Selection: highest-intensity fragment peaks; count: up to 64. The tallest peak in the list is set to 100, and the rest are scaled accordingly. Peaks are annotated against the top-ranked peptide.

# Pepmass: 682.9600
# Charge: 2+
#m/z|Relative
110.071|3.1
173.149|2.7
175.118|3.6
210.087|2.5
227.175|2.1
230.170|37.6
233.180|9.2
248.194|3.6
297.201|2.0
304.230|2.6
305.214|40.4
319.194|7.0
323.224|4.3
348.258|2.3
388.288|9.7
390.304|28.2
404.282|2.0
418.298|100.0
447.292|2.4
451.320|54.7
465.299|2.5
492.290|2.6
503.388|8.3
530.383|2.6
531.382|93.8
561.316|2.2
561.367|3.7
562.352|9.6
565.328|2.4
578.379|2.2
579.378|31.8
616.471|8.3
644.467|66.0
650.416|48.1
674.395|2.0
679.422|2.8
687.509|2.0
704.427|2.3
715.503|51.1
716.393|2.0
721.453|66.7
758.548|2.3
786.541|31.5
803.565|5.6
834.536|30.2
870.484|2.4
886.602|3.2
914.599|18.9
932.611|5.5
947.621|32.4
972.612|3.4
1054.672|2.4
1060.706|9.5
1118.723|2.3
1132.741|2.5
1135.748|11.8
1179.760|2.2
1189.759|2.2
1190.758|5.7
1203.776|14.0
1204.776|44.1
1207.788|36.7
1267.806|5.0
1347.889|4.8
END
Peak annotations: y1 (451.320); y2 (579.378); y3 (650.416); y4 (721.453); y5 (834.536); y6 (947.621); b1 (418.298); b2 (531.382); b3 (644.467); b4 (715.503); b5 (786.541); b6 (914.599); y2-H2O (561.367); y2-NH3 (562.352); y4-NH3 (704.427); a1 (390.304); a2 (503.388); a3 (616.471); a4 (687.509); a5 (758.548); a6 (886.602); internal LI (227.175); intact tag (305.214)
Match: (tmtpro)-LLIAAQK(tmtpro) [firm]
Modified residues: a TMTpro tag on the N-terminus and a TMTpro tag on K7; Chemical formula: C51[13C]14H115N11[15N]4O15; Error: +0.5 ppm; Precursor neutral mass: 1363.905 Da

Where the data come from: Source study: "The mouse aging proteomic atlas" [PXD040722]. Sample organism: Mus musculus. Sample conditions: strain: C57BL/6J; genotype: wild type; mixed in run: ages 6, 15, 24 and 30 months. The protein sample was treated with trypsin for digestion. Acquisition was done on Orbitrap Fusion Lumos.